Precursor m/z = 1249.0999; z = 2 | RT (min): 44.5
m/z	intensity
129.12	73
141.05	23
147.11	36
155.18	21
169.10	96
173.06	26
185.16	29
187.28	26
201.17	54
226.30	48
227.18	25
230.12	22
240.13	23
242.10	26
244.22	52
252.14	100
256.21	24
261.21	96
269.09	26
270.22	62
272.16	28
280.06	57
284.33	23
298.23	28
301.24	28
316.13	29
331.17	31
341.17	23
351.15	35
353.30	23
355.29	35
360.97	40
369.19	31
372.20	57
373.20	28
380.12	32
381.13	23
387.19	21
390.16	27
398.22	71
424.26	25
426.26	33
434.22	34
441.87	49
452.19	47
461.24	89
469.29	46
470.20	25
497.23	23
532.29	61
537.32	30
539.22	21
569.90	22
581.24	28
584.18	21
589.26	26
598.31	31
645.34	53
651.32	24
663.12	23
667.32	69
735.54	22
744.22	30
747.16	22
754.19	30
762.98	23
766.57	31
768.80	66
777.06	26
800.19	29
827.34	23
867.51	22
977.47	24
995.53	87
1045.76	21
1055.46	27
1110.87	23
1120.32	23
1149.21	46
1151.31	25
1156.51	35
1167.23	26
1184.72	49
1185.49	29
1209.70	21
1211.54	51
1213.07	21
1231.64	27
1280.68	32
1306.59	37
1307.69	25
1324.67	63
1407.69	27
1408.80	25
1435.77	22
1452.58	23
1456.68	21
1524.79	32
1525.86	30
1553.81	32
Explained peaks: y(1)-18 129.12, y(1) 147.11, a(2) 173.06, b(2) 201.17, y(2) 261.21, a(3) 270.22, b(3)-18 280.06, b(3) 298.23, a(4) 341.17, b(4)-18 351.15, b(4) 369.19, y(3) 390.16, b(5)-18 452.19, y(4) 461.24, b(5) 470.20, y(5) 532.29, b(6)-17 581.24, b(6) 598.31, y(6) 645.34, b(7)-18 651.32, y(12)^2 663.12, y(22)^2 1149.21, y(23)^2 1184.72, y(11) 1211.54, y(12) 1324.67, b(15) 1524.79, b(15) M+1 1525.86, y(14) 1553.81
Ranking: {"EAPATQASSTTQLTDTQVLAAENK with a sodium ion in place of a proton (+21.982 Da); the site is not settled": "high, 90%"}
Protein's organism: Homo sapiens; Observed mass: 2496.185 Da

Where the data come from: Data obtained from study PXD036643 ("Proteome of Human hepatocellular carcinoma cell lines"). The origin of the sample is Homo sapiens. The digestion used trypsin. MS instrument: Q Exactive HF | fragmentation: HCD. Fragment m/z values are accurate only to about 0.5.